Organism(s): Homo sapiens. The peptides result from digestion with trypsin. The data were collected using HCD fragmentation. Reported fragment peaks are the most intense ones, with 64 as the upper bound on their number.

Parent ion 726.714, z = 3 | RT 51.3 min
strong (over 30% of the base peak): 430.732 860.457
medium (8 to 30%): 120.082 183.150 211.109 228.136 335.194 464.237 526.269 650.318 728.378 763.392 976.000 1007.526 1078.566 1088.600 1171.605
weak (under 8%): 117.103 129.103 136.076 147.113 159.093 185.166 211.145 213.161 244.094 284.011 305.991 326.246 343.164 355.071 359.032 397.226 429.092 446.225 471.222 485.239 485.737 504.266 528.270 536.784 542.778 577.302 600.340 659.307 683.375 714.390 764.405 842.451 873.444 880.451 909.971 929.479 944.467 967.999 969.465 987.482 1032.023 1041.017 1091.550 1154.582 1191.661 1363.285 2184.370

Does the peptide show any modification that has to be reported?
No reportable modification.

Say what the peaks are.
immonium F 120.082, y1-H2O 129.103, y1 147.113, y3-H2O 2+ 159.093, int(PL-CO) 183.150, b2-NH3 211.109, int(PL) 211.145, b2 228.136, int(QD) 244.094, y3 335.194, b3 343.164, int(PLW) 397.226, y7 2+ 430.732, y4-H2O 446.225, y4 464.237, b4 471.222, b9-H2O 2+ 485.239, y8 2+ 504.266, int(PLWE) 526.269, b11-H2O 2+ 577.302, y5 650.318, y7-H2O 842.451, y7 860.457, y16-NH3 2+ 909.971, b9-H2O 969.465, y17 2+ 976.000, b9 987.482, y8 1007.526, y9 1078.566, b11-NH3 1154.582, b11 1171.605

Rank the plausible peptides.
- VQDQTGKETLAFPLWESTK [confident]

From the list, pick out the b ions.
b2, b3, b4, b9 and b11.